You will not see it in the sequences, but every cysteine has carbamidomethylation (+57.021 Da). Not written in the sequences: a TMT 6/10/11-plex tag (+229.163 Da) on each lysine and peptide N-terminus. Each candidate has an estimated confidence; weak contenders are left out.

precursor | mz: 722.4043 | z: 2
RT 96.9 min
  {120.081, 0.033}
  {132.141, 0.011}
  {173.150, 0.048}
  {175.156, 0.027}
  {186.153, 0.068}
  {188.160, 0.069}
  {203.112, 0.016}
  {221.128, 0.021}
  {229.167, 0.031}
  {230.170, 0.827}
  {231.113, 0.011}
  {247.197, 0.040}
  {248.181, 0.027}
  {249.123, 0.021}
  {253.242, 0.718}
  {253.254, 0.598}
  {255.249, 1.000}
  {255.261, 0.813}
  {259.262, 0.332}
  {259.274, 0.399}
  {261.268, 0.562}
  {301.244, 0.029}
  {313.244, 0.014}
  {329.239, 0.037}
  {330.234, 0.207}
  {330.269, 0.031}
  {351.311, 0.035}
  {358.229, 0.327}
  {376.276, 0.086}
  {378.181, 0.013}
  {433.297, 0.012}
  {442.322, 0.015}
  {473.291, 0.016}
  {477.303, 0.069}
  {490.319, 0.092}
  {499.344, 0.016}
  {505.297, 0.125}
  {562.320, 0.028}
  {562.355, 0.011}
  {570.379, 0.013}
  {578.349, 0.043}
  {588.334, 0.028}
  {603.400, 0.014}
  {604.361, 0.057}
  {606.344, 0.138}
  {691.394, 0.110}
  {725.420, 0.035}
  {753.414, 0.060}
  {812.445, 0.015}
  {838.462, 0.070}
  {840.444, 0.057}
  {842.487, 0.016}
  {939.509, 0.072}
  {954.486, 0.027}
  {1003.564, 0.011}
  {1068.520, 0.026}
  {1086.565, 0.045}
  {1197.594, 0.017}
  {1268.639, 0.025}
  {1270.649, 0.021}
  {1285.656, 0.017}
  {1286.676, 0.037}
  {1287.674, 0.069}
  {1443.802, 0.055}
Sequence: QFTFSNNK (very high, 99%)
Modifications: only the fixed ones
Molecular formula: C60[13C]8H104N14[15N]2O18
Monoisotopic mass: 1442.7924 Da
Mass error: +1.2 ppm
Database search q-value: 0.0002
Taxon: Mytilus galloprovincialis
Order not fixed by the main ion series: none
Fragment annotation:
mz,ion
376.276,y1
490.319,y2
604.361,y3
691.394,y4
838.462,y5
939.509,y6
358.229,b1
505.297,b2
606.344,b3
753.414,b4
840.444,b5
954.486,b6
473.291,y2-NH3
588.334,b3-H2O
330.234,a1
477.303,a2
578.349,a3
725.420,a4
812.445,a5
1443.802,precursor
120.081,Imm-F
230.170,intact tag

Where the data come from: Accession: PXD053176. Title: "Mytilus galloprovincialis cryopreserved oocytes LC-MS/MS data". The biological source of the sample is Mytilus galloprovincialis. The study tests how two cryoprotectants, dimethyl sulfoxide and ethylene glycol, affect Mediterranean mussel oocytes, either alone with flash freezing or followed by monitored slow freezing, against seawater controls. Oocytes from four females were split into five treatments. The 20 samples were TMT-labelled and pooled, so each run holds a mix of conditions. Recorded for this sample: material: oocytes; multiplexed conditions: seawater control, DMSO 1.5 M, ethylene glycol 1.5 M, each cryoprotectant with flash freezing or monitored slow freezing; fraction: 7. The peptides result from digestion with trypsin. Data were collected on LTQ Orbitrap Elite.